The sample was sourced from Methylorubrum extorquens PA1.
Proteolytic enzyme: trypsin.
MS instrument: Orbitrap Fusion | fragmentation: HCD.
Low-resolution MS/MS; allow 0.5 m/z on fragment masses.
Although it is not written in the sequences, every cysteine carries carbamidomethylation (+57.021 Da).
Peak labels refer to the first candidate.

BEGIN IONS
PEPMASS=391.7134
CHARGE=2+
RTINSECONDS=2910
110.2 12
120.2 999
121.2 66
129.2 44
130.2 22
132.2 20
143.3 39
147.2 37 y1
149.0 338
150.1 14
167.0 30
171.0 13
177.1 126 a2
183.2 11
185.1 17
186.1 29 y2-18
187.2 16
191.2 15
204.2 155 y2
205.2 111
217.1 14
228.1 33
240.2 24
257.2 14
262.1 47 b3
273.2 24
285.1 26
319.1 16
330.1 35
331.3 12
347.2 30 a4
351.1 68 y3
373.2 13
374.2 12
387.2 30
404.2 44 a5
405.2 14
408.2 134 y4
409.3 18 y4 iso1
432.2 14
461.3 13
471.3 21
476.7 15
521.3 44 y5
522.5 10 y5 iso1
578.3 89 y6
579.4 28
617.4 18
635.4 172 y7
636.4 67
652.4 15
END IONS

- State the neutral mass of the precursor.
  Using (m/z − 1.00728) × 2, the mass is 781.412 Da.

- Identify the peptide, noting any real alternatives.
  FGGLGFGK (near certain)

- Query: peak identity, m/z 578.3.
  m/z 578.3: y6, the last 6 residues (GLGFGK), charge 1+.

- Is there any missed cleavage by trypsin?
  There are none.

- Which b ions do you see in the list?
  b3.